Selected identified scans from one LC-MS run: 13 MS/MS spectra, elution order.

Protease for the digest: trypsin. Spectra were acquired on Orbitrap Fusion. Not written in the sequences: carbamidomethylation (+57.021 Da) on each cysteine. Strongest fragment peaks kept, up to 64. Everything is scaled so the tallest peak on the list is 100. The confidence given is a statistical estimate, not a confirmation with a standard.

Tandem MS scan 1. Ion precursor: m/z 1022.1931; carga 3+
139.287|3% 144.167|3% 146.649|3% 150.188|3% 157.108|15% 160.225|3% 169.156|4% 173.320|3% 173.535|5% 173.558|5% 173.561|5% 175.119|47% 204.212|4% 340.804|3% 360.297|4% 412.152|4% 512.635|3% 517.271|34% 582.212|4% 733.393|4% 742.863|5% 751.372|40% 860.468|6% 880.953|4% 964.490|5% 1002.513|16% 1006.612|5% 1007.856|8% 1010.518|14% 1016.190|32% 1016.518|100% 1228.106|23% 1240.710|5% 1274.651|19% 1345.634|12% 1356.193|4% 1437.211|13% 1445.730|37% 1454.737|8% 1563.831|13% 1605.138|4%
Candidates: {"RPTAAIPIVSPHHADRPANSSEKDNIDR": "probable"}
Annotated peaks:
mz,ion
157.108,y1-H2O
175.119,y1
517.271,y4
742.863,y13-NH3++
751.372,y13++
860.468,b16++
1006.612,b10
1016.190,prec-H2O+++
1016.518,prec-NH3+++
1228.106,y22++
1240.710,b12
1274.651,b24++
1345.634,y12
1437.211,b27-NH3++
1445.730,b27++
1454.737,y27++
1563.831,b15

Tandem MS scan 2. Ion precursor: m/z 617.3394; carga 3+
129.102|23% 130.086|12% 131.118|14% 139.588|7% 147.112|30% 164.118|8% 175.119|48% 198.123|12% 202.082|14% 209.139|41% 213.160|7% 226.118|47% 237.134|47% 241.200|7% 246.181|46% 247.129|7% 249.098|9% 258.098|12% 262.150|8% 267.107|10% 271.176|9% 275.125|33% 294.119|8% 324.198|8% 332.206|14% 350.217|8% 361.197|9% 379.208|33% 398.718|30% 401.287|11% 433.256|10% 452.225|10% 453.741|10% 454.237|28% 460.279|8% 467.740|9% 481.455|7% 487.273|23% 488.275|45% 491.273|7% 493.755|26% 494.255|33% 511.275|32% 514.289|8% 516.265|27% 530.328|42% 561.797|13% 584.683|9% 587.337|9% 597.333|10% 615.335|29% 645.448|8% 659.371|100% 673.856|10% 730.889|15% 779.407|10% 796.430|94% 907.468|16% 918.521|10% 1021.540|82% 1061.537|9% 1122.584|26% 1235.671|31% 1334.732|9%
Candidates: {"IQHHVITPQHEEIIR": "confident"}
Annotated peaks:
mz,ion
175.119,y1
198.123,internal-PQ-CO
209.139,internal-HV-CO
213.160,internal-VI
226.118,internal-PQ
237.134,internal-HV
247.129,internal-HH-CO
249.098,internal-HE-H2O
267.107,internal-HE
271.176,y2-NH3
275.125,internal-HH
350.217,internal-HVI
361.197,b3-H2O
379.208,b3
398.718,y6++
401.287,y3
453.741,y7-H2O++
454.237,y7-NH3++
487.273,internal-HHVI
488.275,a4
491.273,y12+++
511.275,y8++
516.265,b4
530.328,y4
561.797,y9++
587.337,a5
615.335,b5
659.371,y5
779.407,y6-NH3
796.430,y6
907.468,y7-NH3
1021.540,y8
1122.584,y9
1235.671,y10
1334.732,y11

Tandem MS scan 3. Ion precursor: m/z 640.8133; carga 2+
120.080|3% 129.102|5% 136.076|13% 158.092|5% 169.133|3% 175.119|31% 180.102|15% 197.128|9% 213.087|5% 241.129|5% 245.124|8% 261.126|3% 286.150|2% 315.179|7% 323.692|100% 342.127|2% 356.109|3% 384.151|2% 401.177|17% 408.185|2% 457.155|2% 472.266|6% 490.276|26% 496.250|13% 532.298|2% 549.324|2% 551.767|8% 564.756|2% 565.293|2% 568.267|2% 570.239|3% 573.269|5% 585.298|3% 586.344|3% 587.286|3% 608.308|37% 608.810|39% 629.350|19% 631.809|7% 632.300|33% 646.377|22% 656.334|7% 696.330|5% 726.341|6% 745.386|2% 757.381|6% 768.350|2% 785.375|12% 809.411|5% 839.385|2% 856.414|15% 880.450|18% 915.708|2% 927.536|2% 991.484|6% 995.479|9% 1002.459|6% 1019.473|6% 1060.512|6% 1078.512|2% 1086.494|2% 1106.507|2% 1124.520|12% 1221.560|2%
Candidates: {"REDALAEAYSR": "confident"}
Annotated peaks:
mz,ion
136.076,Imm-Y
158.092,y1-NH3
175.119,y1
245.124,y2-NH3
286.150,b2
384.151,b3-NH3
401.177,b3
408.185,y3-NH3
496.250,y4
568.267,b5-NH3
585.298,b5
631.809,prec-H2O++
632.300,prec-NH3++
656.334,b6
696.330,y6
757.381,a7
768.350,b7-NH3
785.375,b7
809.411,y7
839.385,b8-NH3
856.414,b8
880.450,y8
991.484,a9
995.479,y9
1002.459,b9-NH3
1019.473,b9
1078.512,a10
1106.507,b10
1124.520,y10

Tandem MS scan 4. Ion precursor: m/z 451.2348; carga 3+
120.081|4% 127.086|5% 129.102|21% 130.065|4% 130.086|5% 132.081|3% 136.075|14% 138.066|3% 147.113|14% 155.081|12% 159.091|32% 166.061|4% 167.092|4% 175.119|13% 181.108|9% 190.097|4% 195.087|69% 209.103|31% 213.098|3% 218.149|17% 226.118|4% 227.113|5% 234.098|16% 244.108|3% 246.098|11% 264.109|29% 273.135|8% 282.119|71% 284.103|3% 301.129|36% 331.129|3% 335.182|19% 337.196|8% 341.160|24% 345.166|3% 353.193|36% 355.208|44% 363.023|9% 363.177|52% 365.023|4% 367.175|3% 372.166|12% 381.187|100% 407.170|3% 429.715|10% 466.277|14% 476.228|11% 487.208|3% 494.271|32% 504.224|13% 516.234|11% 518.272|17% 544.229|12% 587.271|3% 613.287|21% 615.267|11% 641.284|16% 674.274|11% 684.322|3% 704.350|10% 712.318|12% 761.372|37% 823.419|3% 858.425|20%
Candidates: {"HGSVIPGWYHAK": "confident"}
Annotated peaks:
mz,ion
127.086,internal-PG-CO
129.102,y1-H2O
130.086,y1-NH3
136.075,Imm-Y
147.113,y1
155.081,internal-PG
159.091,Imm-W
167.092,a2
181.108,internal-HA-CO
195.087,b2
209.103,internal-HA
218.149,y2
244.108,internal-GW
264.109,b3-H2O
273.135,internal-YH-CO
282.119,b3
301.129,internal-YH
337.196,y3-H2O
341.160,internal-PGW
353.193,a4
355.208,y3
363.177,b4-H2O
372.166,internal-YHA
381.187,b4
407.170,internal-GWY
429.715,y7++
466.277,a5
487.208,internal-WYH
494.271,b5
504.224,internal-PGWY
518.272,y4
544.229,internal-GWYH
641.284,internal-PGWYH
704.350,y5
712.318,internal-PGWYHA
761.372,y6
858.425,y7

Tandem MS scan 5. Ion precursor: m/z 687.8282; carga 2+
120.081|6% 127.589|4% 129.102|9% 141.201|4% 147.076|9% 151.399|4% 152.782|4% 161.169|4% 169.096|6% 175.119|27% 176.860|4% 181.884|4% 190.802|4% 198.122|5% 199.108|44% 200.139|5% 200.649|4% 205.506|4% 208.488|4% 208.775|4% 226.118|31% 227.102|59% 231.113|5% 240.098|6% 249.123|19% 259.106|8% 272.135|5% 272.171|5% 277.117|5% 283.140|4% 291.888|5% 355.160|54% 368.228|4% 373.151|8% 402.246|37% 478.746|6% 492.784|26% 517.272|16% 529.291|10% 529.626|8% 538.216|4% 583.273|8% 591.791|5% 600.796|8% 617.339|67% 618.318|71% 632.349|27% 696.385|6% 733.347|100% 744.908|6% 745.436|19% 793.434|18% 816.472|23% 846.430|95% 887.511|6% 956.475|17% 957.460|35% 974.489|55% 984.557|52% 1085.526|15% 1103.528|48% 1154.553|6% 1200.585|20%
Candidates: {"SSPEQLDTDLNR": "confident"}
Annotated peaks:
mz,ion
147.076,a2
175.119,y1
199.108,internal-PE-CO
227.102,internal-PE
272.135,y2-NH3
355.160,internal-PEQ
402.246,y3
478.746,y8-H2O++
517.272,y4
583.273,internal-PEQLD
591.791,y10-H2O++
600.796,y10++
618.318,y5
733.347,y6
846.430,y7
956.475,y8-H2O
957.460,y8-NH3
974.489,y8
1085.526,y9-H2O
1103.528,y9
1200.585,y10
Further peaks fit a co-eluting peptide: EFNPAAKPFTPR (2+), giving y2 272.171, b2 277.117, y5 617.339, y6 745.436, y7 816.472, y8 887.511, y9 984.557

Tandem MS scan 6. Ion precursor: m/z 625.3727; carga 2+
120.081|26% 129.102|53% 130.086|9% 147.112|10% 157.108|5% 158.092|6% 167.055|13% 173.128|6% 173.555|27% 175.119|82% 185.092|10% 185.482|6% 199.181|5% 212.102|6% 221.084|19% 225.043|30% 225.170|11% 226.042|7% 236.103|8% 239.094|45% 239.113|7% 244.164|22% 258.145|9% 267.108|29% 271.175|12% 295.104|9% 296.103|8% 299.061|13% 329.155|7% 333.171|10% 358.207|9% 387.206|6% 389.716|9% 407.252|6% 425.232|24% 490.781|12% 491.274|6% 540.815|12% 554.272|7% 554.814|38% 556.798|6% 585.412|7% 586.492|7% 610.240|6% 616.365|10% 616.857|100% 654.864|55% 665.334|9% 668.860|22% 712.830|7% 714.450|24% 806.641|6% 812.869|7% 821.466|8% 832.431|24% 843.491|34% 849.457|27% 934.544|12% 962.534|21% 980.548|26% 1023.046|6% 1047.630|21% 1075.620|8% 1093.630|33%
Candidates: {"RLHEELAILR": "confident"}
Annotated peaks:
mz,ion
157.108,y1-H2O
158.092,y1-NH3
175.119,y1
239.113,internal-HE-CO
267.108,internal-HE
271.175,y2-NH3
333.171,b5++
389.716,b6++
407.252,b3
425.232,b7++
490.781,y8++
585.412,y5
616.365,prec-H2O++
616.857,prec-NH3++
665.334,b5
714.450,y6
821.466,a7
832.431,b7-NH3
843.491,y7
849.457,b7
934.544,a8
962.534,b8
980.548,y8
1047.630,a9
1075.620,b9
1093.630,y9

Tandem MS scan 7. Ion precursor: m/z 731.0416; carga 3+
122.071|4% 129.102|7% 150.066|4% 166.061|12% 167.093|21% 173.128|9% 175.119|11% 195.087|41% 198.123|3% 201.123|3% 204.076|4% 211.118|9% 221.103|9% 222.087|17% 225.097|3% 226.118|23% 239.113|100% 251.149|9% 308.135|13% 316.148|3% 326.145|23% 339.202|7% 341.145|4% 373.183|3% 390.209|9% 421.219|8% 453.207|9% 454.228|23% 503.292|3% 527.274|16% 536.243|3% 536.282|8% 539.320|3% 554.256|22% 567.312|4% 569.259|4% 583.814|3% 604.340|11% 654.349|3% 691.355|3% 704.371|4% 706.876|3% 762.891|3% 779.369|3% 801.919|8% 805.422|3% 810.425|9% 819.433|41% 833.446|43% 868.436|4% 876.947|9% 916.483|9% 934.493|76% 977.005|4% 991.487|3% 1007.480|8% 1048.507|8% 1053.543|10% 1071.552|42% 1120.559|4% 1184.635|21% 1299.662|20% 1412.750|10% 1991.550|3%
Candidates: {"THSIDPQLDLHTTQTLSQR": "confident"}
Annotated peaks:
mz,ion
173.128,internal-SI-CO
175.119,y1
198.123,internal-PQ-CO
201.123,internal-SI
211.118,a2
221.103,b2-H2O
225.097,internal-HS
226.118,internal-PQ
239.113,b2
251.149,internal-LH
308.135,b3-H2O
316.148,internal-SID
326.145,b3
339.202,internal-PQL
341.145,internal-DPQ
373.183,y3-NH3
390.209,y3
421.219,b4-H2O
453.207,internal-HSID
454.228,internal-IDPQ
503.292,y4
527.274,y9-H2O++
536.243,b5-H2O
536.282,y9++
554.256,b5
567.312,internal-PQLDL
583.814,y10-H2O++
604.340,y5
704.371,internal-PQLDLH
706.876,y12++
779.369,b7
810.425,y14-H2O++
819.433,y14++
833.446,y7
868.436,y15-NH3++
876.947,y15++
916.483,y8-H2O
934.493,y8
977.005,y17++
1007.480,b9
1053.543,y9-H2O
1071.552,y9
1120.559,b10
1184.635,y10
1299.662,y11
1412.750,y12

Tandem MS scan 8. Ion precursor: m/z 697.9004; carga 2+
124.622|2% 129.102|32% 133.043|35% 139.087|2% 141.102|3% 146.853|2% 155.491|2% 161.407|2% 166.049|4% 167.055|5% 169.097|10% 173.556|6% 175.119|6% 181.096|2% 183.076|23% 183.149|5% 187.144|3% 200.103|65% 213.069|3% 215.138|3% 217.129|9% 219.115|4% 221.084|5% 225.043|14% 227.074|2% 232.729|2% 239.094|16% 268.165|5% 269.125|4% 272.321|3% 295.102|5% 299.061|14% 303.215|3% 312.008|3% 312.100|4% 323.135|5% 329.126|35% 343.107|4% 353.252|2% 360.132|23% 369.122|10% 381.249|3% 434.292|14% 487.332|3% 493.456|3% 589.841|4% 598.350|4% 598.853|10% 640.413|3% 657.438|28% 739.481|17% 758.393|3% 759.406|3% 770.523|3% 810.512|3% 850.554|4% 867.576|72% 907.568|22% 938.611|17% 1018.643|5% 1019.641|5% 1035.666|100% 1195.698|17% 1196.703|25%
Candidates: {"AQCPAPIGLALRK": "confident"}
Annotated peaks:
mz,ion
129.102,y1-H2O
133.043,Imm-C(cam)
141.102,internal-PA-CO
169.097,internal-PA
183.076,b2-NH3
200.103,b2
268.165,internal-PIG
303.215,y2
329.126,internal-CPA
343.107,b3-NH3
360.132,b3
381.249,internal-PIGL
434.292,y8++
487.332,y4
589.841,y11-NH3++
598.350,y11++
640.413,y6-NH3
657.438,y6
770.523,y7
850.554,y8-NH3
867.576,y8
938.611,y9
1018.643,y10-NH3
1019.641,y10-NH3 13C
1035.666,y10
1195.698,y11

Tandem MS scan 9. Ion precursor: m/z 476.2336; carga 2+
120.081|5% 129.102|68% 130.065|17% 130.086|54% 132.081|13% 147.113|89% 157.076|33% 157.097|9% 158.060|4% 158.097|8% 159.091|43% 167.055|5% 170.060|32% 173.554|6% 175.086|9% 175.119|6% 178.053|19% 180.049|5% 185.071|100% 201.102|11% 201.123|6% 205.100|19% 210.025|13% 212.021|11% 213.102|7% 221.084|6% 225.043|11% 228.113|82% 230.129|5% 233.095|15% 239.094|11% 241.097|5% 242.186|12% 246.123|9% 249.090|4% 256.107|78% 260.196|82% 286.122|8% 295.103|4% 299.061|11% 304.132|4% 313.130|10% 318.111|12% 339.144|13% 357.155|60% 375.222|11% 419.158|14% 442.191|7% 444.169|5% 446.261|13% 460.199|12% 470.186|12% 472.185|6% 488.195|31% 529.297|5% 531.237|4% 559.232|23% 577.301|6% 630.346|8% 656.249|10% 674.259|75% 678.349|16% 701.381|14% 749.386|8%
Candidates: {"W[+15.9949]ATMADLK": "probable", "WATM[+15.9949]ADLK": "unlikely"}
Annotated peaks under the best match:
mz,ion
129.102,y1-H2O
130.086,y1-NH3
147.113,y1
159.091,Imm-W
175.086,a1
205.100,internal-TM-CO
233.095,internal-TM
242.186,y2-H2O
246.123,a2
256.107,b2-H2O
260.196,y2
286.122,internal-ATM-H2O
304.132,internal-ATM
318.111,internal-MAD
357.155,b3-H2O
375.222,y3
419.158,internal-TMAD
446.261,y4
488.195,b4-H2O
559.232,b5-H2O
577.301,y5
674.259,b6-H2O
678.349,y6
749.386,y7

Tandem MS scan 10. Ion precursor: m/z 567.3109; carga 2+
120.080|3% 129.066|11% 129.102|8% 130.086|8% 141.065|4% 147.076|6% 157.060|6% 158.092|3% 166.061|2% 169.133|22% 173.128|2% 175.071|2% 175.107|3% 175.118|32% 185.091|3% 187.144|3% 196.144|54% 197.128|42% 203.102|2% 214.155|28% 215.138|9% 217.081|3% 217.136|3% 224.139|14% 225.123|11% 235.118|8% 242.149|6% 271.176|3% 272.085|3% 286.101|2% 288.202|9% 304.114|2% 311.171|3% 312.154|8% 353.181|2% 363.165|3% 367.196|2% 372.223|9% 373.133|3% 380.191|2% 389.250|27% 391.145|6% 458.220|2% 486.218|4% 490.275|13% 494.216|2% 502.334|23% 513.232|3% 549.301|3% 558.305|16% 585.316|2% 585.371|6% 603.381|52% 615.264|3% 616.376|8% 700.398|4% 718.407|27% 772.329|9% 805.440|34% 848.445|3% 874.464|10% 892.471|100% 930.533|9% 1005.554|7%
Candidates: {"QLSSDTITLR": "confident"}
Annotated peaks:
mz,ion
147.076,internal-SS-CO
157.060,internal-SS-H2O
158.092,y1-NH3
175.071,internal-SS
175.118,y1
187.144,internal-TI-CO
197.128,internal-TI-H2O
214.155,a2
215.138,internal-TI
217.081,internal-DT
224.139,b2-H2O
225.123,b2-NH3
242.149,b2
271.176,y2-NH3
286.101,internal-SDT-H2O
288.202,y2
304.114,internal-SDT
311.171,b3-H2O
312.154,b3-NH3
372.223,y3-NH3
389.250,y3
391.145,internal-SSDT
502.334,y4
513.232,b5-H2O
558.305,prec-H2O++
585.371,y5-H2O
603.381,y5
615.264,b6-NH3
700.398,y6-H2O
718.407,y6
805.440,y7
874.464,y8-H2O
892.471,y8
1005.554,y9

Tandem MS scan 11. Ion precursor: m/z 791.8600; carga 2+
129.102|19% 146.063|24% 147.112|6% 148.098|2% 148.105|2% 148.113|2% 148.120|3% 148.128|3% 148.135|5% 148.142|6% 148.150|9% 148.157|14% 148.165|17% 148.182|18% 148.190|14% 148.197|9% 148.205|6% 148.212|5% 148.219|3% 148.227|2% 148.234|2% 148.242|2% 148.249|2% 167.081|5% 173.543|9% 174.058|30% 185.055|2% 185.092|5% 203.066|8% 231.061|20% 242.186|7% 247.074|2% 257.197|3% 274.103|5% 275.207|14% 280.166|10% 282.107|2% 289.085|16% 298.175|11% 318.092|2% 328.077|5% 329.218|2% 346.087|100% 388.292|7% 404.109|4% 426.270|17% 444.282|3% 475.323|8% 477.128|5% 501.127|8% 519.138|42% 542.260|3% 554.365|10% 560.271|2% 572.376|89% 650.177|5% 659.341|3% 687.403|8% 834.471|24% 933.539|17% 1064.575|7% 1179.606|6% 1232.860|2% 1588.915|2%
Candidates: {"[+42.0106]-MDDDMVFDPSLKK": "confident"}
Annotated peaks:
mz,ion
129.102,y1-H2O
146.063,a1
147.112,y1
167.081,internal-PS-H2O
174.058,b1
185.092,internal-PS
203.066,internal-DD-CO
231.061,internal-DD
242.186,internal-LK
247.074,internal-DM
257.197,y2-H2O
275.207,y2
280.166,internal-PSL-H2O
289.085,b2
298.175,internal-PSL
329.218,internal-SLK
346.087,internal-DDD
388.292,y3
404.109,b3
426.270,internal-PSLK
475.323,y4
477.128,internal-DDDM
501.127,b4-H2O
519.138,b4
554.365,y5-H2O
572.376,y5
650.177,b5
687.403,y6
834.471,y7
933.539,y8
1064.575,y9
1179.606,y10

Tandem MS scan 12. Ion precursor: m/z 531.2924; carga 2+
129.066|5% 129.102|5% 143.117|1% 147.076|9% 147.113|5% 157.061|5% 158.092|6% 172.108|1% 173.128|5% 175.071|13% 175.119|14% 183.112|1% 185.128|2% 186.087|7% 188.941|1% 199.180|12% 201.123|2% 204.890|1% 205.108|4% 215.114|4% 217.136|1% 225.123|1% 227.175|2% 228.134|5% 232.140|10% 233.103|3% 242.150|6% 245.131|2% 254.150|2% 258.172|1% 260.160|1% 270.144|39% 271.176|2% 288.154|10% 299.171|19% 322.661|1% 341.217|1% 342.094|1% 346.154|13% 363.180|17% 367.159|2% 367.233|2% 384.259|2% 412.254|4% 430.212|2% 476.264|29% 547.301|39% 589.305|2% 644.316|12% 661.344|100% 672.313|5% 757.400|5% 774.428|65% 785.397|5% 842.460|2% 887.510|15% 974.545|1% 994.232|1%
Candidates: {"SSLLNALMGR": "confident"}
Annotated peaks:
mz,ion
147.076,a2
157.061,b2-H2O
158.092,y1-NH3
173.128,internal-SL-CO
175.071,b2
175.119,y1
183.112,internal-SL-H2O
185.128,internal-AL
186.087,internal-NA
199.180,internal-LL-CO
201.123,internal-SL
215.114,y2-NH3
217.136,internal-LM-CO
227.175,internal-LL
228.134,internal-LN
232.140,y2
245.131,internal-LM
260.160,a3
270.144,b3-H2O
288.154,b3
299.171,internal-LNA
322.661,y6-NH3++
341.217,internal-LLN
346.154,y3-NH3
363.180,y3
412.254,internal-LLNA
430.212,internal-NALM
476.264,y4
547.301,y5
644.316,y6-NH3
661.344,y6
757.400,y7-NH3
774.428,y7
887.510,y8
974.545,y9

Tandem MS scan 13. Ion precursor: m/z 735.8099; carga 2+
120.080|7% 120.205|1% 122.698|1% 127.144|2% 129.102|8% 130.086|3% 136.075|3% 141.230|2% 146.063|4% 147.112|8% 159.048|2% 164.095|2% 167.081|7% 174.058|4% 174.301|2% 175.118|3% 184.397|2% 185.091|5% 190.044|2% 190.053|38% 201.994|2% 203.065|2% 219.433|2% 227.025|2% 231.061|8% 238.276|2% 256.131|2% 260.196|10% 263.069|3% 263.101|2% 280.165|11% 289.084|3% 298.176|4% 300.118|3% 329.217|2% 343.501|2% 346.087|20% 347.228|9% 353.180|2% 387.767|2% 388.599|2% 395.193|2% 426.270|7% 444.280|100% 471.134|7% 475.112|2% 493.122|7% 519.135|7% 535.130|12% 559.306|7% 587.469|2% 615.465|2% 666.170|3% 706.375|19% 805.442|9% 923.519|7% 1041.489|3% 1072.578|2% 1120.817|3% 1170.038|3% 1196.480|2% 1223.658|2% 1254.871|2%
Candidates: {"[+42.0106]-MDDDM[+15.9949]VFDPSLK": "probable"}
Annotated peaks:
mz,ion
120.080,Imm-F
129.102,y1-H2O
130.086,y1-NH3
146.063,a1
147.112,y1
167.081,internal-PS-H2O
174.058,b1
185.091,internal-PS
203.065,internal-DD-CO
231.061,internal-DD
260.196,y2
263.069,internal-DM[+15.9949]
263.101,internal-FD
280.165,internal-PSL-H2O
289.084,b2
298.176,internal-PSL
300.118,internal-DPS
329.217,y3-H2O
346.087,internal-DDD
347.228,y3
426.270,y4-H2O
444.280,y4
493.122,internal-DDDM[+15.9949]
519.135,b4
559.306,y5
666.170,b5
706.375,y6
805.442,y7